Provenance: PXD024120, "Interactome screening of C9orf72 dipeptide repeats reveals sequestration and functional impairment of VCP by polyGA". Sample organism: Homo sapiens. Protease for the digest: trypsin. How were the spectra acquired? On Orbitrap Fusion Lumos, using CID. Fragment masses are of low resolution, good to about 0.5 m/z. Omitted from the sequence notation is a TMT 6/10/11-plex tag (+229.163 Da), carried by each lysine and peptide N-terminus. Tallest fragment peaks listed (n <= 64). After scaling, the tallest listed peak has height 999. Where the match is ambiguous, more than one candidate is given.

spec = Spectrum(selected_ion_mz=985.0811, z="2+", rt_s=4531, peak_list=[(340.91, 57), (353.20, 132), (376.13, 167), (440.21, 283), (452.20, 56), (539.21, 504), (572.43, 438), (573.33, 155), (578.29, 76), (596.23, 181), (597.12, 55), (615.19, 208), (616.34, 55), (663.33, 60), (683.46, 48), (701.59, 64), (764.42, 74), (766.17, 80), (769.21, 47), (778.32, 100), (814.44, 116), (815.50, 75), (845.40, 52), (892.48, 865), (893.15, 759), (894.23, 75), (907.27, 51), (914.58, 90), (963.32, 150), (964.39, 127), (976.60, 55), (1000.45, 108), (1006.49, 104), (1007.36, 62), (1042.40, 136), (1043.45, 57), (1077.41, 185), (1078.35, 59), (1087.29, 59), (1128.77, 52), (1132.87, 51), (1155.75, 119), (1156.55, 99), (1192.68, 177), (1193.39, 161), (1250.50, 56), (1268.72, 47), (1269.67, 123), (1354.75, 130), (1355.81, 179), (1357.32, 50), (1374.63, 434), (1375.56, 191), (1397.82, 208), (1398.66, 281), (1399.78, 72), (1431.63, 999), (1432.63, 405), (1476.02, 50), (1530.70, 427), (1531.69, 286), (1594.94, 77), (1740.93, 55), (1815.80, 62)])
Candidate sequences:
1. GVNDLWQILEPVK 90%
Mods: only the fixed ones
Theoretical neutral mass: 1968.1450 Da
Error: +1.3 ppm
Explained intensity: 20%
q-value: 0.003
Source protein: Flap endonuclease GEN homolog 1 (GEN1, Q17RS7)
Position in protein: 2-14
Neutral mass: 1968.148 Da
Peak identities:
  376.13 y1
  572.43 y3
  573.33 y3 M+1
  615.19 b4
  616.34 b4 M+1
  683.46 y4-H2O
  701.59 y4
  814.44 y5
  815.50 y5 M+1
  914.58 b6
  1042.40 b7
  1043.45 b7 M+1
  1155.75 b8
  1250.50 b9-H2O
  1268.72 b9
  1354.75 y9
  1397.82 b10